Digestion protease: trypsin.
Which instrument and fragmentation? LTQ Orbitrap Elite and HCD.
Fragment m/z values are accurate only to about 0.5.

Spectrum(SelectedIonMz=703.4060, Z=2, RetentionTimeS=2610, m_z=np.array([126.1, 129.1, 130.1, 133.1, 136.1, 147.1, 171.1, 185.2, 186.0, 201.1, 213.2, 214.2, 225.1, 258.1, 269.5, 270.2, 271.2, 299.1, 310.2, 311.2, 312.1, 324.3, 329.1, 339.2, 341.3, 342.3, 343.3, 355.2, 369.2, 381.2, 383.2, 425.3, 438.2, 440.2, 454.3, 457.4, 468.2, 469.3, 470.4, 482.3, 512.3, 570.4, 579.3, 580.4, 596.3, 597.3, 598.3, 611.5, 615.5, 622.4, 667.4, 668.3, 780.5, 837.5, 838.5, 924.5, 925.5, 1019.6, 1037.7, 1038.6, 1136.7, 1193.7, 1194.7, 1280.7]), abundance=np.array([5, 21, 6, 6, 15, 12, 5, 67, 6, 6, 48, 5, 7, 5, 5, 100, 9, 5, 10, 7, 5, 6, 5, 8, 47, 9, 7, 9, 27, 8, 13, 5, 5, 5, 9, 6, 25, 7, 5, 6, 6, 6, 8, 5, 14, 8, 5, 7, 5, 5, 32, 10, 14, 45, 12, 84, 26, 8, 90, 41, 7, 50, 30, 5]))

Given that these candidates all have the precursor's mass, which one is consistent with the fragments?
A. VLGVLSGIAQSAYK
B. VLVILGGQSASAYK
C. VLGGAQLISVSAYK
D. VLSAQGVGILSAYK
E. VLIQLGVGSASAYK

A, i.e. VLGVLSGIAQSAYK.

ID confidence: very high
Ion assignments: y1 147.1; y2 310.2; y3 381.2; y4 468.2; y5 596.3; y6 667.4; y7 780.5; y8 837.5; y9 924.5; y10 1037.7; y11 1136.7; y12 1193.7; b2 213.2; b3 270.2; b4 369.2; b5 482.3; y1-18 129.1; y5-17 579.3; y10-18 1019.6; a2 185.2; a4 341.3; imm(Y) 136.1; y4 M+1 469.3; y6 M+1 668.3; y8 M+1 838.5; y9 M+1 925.5; y10 M+1 1038.6; y12 M+1 1194.7